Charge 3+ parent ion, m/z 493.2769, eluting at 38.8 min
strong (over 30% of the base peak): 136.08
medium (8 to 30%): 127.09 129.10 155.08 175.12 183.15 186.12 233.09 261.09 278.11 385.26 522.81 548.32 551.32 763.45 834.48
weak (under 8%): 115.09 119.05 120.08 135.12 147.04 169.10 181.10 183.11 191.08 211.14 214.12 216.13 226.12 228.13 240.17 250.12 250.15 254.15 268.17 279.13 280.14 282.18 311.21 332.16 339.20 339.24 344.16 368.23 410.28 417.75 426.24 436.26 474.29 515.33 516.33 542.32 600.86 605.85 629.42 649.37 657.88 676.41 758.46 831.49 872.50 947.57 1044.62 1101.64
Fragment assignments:
internal GP-CO 127.09
imm. Y 136.08
internal GP 155.08
y1 175.12
internal PL-CO 183.15
internal NV-CO 186.12
internal PL 211.14
internal NV 214.12
internal SK 216.13
a2 250.12
internal VGP 254.15
b2-NH3 261.09
internal GPL 268.17
b2 278.11
internal PLA 282.18
internal GPLA 339.20
y3-NH3 368.23
y3 385.26
y7^2 417.75
y8^2 474.29
y9^2 522.81
y10-H2O^2 542.32
y4 548.32
y10^2 551.32
y11^2 600.86
y12-NH3^2 649.37
y12^2 657.88
y5 676.41
y6 763.45
y7 834.48
y8 947.57
y9 1044.62
y10 1101.64
Peptide matches:
1. YNVGPLASKYPLR (0.99)
Formula: C69H108N18O18
Precursor mass error: -0.0 ppm
Matched intensity: 79%
Cleavages seen: 11 of 12
Species: Mus musculus
Neutral mass: 1476.809 Da
Peptide ends: one end was not made by the enzyme
Residues the ladder does not order: P11-L12

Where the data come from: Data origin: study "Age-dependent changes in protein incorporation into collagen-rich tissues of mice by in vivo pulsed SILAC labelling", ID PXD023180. The sample comes from Mus musculus. Digestion of the proteins employed trypsin. How were the ions fragmented? By HCD.